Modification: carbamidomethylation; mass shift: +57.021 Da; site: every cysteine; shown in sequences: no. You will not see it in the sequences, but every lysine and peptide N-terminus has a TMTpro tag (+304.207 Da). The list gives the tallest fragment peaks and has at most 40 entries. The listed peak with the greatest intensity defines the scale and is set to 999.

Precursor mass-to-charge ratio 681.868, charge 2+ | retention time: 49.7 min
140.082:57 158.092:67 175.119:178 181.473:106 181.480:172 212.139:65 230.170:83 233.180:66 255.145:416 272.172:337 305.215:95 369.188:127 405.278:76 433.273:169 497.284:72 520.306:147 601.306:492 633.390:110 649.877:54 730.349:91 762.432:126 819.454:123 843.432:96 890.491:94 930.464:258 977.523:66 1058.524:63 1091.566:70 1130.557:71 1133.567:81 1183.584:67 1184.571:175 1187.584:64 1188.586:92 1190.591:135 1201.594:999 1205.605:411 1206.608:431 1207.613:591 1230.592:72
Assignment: QSLEGASNPR - very strong
Molecular formula: C50[13C]7H96N16[15N]2O20
Monoisotopic mass: 1361.7224 Da
Intensity explained: 44%
Bonds covered: 9 of 9
Species: Mus musculus
Observed mass: 1361.721 Da
Fragment ions: y1+ = 175.119, y2+ = 272.172, y6+ = 601.306, y7+ = 730.349, y8+ = 843.432, y9+ = 930.464, b1+ = 433.273, b2+ = 520.306, b3+ = 633.390, b4+ = 762.432, b5+ = 819.454, b6+ = 890.491, b7+ = 977.523, b8+ = 1091.566, y1-NH3+ = 158.092, y2-NH3+ = 255.145, y3-NH3+ = 369.188, a1+ = 405.278, cleaved tag = 305.215

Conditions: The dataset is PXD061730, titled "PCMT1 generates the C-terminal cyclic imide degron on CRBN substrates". Species listed for the study: Homo sapiens and Mus musculus. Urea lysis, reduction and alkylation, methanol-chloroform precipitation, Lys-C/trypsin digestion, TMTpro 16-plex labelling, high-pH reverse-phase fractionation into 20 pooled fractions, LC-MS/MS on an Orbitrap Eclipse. Experimental condition: run type: fraction series; material: hippocampus; tmt channels: wild type and Crbn knockout mice (4 each); fraction: 14. Protein cleavage by trypsin. MS2 spectra: HCD, acquired on Orbitrap Eclipse.